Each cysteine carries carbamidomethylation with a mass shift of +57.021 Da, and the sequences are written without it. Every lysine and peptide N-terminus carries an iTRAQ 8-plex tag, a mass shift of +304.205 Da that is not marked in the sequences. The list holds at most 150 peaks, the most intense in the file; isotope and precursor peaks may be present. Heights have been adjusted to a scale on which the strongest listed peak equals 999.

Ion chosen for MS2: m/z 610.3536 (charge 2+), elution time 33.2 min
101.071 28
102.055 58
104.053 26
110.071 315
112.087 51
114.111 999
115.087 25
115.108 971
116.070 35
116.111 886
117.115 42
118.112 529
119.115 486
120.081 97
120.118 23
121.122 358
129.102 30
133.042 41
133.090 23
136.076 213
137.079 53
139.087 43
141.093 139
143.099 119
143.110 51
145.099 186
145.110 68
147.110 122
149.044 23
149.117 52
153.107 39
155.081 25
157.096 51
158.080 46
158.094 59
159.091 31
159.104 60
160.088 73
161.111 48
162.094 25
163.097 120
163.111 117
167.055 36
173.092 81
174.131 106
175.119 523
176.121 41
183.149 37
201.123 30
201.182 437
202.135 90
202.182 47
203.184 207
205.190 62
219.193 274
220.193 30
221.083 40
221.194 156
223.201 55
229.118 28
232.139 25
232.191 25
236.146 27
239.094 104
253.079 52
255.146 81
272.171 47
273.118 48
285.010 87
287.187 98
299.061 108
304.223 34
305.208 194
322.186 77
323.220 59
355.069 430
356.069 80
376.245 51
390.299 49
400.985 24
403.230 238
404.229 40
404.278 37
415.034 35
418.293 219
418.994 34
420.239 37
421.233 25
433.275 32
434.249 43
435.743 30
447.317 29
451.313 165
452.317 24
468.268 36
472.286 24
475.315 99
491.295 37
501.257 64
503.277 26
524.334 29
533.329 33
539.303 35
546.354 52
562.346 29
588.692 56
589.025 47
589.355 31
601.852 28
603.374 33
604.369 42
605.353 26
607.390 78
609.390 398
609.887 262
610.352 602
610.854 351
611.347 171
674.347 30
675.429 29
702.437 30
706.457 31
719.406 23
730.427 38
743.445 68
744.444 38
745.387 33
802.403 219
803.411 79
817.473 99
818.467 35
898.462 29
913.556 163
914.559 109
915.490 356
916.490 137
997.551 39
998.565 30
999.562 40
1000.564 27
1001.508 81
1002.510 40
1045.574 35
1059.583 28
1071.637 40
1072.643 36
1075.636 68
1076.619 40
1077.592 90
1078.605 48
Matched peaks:
ion	m/z
tag reporter	114.111
tag reporter	115.108
tag reporter	116.111
precursor^2	610.352
tag reporter	118.112
y1	175.119
tag reporter	119.115
tag reporter	121.122
precursor^2 13C	610.854
y3	403.230
y8	802.403
b1	418.293
b6	817.473
b2	475.315
y8 13C	803.411
y1-NH3	158.094
b3	546.354
immonium R-NH3	112.087
a1	390.299
y2-NH3	273.118
tag reporter	117.115
y1 13C	176.121
b8	1045.574
b4	603.374
y7	745.387
b5	702.437
y6	674.347
a2	447.317
tag reporter	120.118
Peptide candidates:
* LGAGVDIDR (0.99)
Theoretical neutral mass: 1218.6875 Da
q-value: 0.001
Protein: Putative neuroblastoma-amplified sequence isoform X1 (C7M84_009976, A0A3R7PMY7)
Residues: 886-894
Species: Penaeus vannamei
Measured neutral mass: 1218.693 Da

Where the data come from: organism=Penaeus vannamei. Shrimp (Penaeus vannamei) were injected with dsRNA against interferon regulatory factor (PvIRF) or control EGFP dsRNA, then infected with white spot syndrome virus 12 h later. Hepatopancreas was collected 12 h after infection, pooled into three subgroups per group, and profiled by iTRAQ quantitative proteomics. Recorded for this sample: material: hepatopancreas; treatment: white spot syndrome virus infection; time: 12 h post infection. The sample was digested using trypsin. Measurements were performed with Q Exactive HF as the instrument.